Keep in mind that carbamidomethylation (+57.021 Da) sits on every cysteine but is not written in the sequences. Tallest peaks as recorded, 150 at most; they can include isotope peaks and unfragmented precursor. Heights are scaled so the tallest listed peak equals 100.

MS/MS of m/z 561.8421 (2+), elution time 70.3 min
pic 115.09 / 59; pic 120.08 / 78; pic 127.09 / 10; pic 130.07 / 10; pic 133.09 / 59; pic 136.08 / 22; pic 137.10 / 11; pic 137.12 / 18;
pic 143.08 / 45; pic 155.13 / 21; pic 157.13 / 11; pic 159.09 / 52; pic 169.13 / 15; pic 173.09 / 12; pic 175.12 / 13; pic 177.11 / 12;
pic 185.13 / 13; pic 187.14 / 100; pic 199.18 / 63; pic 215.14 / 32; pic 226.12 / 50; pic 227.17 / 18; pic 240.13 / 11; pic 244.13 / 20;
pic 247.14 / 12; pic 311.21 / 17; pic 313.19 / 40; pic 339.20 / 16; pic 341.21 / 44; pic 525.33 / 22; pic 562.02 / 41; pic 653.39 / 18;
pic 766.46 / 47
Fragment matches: 155.13: y1 +K[+8.0142], 341.21: y2 +W, 525.33: y4 +AL, 653.39: y5 +Q, 766.46: y6 +I, 143.08: b2 +AA, 244.13: b3 +T, 137.12: y1-H2O, 226.12: b3-H2O, 339.20: b4-H2O, 115.09: a2, 157.13: int. AL-CO, 173.09: int. AT, 185.13: int. AL, 187.14: int. TL-CO, 199.18: int. LI-CO, 215.14: int. TL, 227.17: int. LI, 313.19: int. IQA, 159.09: imm W
Top hit: AATLIQALWK[+8.0142] - 0.99
Mods: a heavy SILAC label on K10
Chemical formula: C47[13C]6H87N11[15N]2O13
Calculated monoisotopic mass: 1121.6688 Da
Intensity explained: 69%
Source protein: Dynein regulatory complex protein 10 (IQCD, Q96DY2)
Position in protein: 403-412
Measured neutral mass: 1121.670 Da
Order taken from the database: A7-L8

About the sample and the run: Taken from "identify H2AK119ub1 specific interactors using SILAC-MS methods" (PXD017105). This sample is of Homo sapiens origin. The study seeks nuclear proteins that bind specifically to nucleosomes carrying H2A lysine 119 monoubiquitination. Immobilised unmodified H2A or H2AK119ub1 mononucleosomes were incubated with SILAC light or heavy 293T nuclear extracts, and the pull-downs were combined and analysed in forward and label-swapped reverse experiments, each in duplicate. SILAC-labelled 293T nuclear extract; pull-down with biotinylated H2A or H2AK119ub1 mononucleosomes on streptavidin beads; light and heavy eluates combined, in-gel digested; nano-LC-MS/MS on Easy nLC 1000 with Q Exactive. Experimental condition: strain: HEK293T; material: nuclear extract pull-down; extract: mononucleosome pull-down, in-gel digest; bait: H2AK119ub1 mononucleosome and unmodified H2A mononucleosome mixed. Protease for the digest: trypsin. Acquisition details: instrument Q Exactive, fragmentation HCD.